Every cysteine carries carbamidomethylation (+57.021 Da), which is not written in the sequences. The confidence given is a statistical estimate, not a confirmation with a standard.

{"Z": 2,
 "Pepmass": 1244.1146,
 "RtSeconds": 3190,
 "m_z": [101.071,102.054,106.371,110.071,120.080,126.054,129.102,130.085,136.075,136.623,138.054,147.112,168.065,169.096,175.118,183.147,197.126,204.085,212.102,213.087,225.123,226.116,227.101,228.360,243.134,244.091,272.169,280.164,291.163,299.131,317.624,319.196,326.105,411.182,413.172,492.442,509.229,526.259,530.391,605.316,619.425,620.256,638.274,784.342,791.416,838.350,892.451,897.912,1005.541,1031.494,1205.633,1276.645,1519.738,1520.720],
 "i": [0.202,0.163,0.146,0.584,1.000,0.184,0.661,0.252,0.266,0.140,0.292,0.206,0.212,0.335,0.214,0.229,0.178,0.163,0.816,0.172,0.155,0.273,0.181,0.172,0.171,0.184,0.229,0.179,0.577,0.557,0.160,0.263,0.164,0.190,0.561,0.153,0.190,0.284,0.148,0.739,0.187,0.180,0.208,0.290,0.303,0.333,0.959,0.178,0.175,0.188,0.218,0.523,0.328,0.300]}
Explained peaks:
* 147.112 = y1 +K
* 291.163 = y3 +GS
* 605.316 = y6 +NSL
* 791.416 = y8 +SV
* 892.451 = y9 +T
* 1005.541 = y10 +I
* 1205.633 = y12 +EA
* 1276.645 = y13 +A
* 1519.738 = y15 +NE
* 212.102 = b2 +PN
* 299.131 = b3 +S
* 413.172 = b4 +N
* 526.259 = b5 +L
* 784.342 = b7 +EE
* 129.102 = y1-H2O
* 130.085 = y1-NH3
* 509.229 = b5-NH3
* 638.274 = b6-NH3
* 838.350 = b8-NH3
* 102.054 = imm E
Suggested sequence: PNSNLEEAINEAEAITSVNSLGSK
Match confidence: almost certain
Elemental formula: C103H171N29O42; Mass error: +0.4 ppm; Source protein: Endonuclease domain-containing 1 protein (ENDOD1, O94919); Position in protein: 104-127; Stretches of unproven order: P1-N2, A8-I9, N10-E11, E13-A14, S17-V18, N19-L21, G22-S23

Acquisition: The biological source of the sample is Homo sapiens. Sample conditions: run type: fraction series; material: post-mortem brain tissue; clinical group: dementia; fraction: ERLIC fraction 12. Fragmented using HCD.